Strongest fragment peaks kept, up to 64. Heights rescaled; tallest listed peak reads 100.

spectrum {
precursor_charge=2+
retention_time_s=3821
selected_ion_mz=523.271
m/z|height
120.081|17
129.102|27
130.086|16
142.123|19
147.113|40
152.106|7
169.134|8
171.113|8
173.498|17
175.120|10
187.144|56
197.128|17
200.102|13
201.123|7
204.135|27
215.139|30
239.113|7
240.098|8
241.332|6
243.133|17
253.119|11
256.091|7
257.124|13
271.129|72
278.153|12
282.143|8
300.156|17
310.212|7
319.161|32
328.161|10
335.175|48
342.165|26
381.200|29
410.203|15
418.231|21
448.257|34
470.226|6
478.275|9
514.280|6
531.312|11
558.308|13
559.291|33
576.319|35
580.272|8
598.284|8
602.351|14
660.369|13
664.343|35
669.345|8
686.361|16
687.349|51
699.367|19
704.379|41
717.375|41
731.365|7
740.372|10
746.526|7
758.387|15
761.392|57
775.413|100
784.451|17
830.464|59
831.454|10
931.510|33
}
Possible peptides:
  (fo)-EIAQQLGMK, very likely
Modified residues: formylation on the N-terminus; Calculated monoisotopic mass: 1044.5274 Da; Share of listed intensity explained: 46%; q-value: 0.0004; Protein: NADH dehydrogenase [ubiquinone] 1 alpha subcomplex subunit 10, mitochondrial (Ndufa10, Q99LC3); Location: 76-84; Neutral mass: 1044.527 Da
Marked peaks:
m/z 147.11: y(1) +K
m/z 278.15: y(2) +M
m/z 335.18: y(3) +G
m/z 448.26: y(4) +L
m/z 576.32: y(5) +Q
m/z 704.38: y(6) +Q
m/z 775.41: y(7) +A
m/z 271.13: b(2) +(fo)-EI
m/z 342.17: b(3) +A
m/z 470.23: b(4) +Q
m/z 598.28: b(5) +Q
m/z 129.10: y(1)-H2O
m/z 130.09: y(1)-NH3
m/z 559.29: y(5)-NH3
m/z 687.35: y(6)-NH3
m/z 758.39: y(7)-NH3
m/z 253.12: b(2)-H2O
m/z 580.27: b(5)-H2O
m/z 243.13: a(2)
m/z 171.11: internal-LG
m/z 200.10: internal-AQ
m/z 257.12: internal-QQ
m/z 328.16: internal-AQQ

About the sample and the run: The biological source of the sample is Mus musculus. Protease for the digest: trypsin. Note that the instrument was Orbitrap Fusion.